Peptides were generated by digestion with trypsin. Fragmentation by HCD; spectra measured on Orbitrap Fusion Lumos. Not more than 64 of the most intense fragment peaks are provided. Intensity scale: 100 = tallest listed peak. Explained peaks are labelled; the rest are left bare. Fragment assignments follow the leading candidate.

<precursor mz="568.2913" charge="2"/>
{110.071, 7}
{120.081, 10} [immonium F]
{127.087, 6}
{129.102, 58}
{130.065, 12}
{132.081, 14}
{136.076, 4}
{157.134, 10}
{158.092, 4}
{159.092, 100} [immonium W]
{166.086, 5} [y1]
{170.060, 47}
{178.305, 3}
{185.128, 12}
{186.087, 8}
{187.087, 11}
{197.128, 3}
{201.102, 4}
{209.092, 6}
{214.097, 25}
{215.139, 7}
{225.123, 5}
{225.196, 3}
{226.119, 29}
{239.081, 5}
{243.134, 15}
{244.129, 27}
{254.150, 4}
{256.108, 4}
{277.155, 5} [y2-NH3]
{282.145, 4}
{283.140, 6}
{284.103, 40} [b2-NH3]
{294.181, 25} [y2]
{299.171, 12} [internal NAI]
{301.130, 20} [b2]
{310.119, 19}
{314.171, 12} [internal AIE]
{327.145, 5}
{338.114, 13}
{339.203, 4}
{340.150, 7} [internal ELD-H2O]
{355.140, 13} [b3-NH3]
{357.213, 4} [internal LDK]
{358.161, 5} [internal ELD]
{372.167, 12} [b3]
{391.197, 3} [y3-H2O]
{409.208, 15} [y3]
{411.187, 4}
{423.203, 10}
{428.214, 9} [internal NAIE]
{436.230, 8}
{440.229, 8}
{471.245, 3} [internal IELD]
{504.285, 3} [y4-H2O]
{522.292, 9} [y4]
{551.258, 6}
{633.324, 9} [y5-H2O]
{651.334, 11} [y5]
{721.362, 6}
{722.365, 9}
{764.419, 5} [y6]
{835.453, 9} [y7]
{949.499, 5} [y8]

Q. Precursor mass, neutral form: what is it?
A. It comes to 1134.568 Da, via (m/z − 1.00728) × 2.

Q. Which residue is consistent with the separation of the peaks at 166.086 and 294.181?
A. The two peaks differ by 128.095; this matches lysine (K), residue mass 128.095.

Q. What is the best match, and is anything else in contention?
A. WNAIELDKF
P(correct): 99%
Not ruled out: none in contention

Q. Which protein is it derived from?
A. Tyrosinase copper-binding domain-containing protein (O3P69_015331, A0AAW0T4M2), residues 553 to 561; it is shared, with other genes numbering 2.

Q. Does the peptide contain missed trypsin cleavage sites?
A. Uncut after K8; total 1.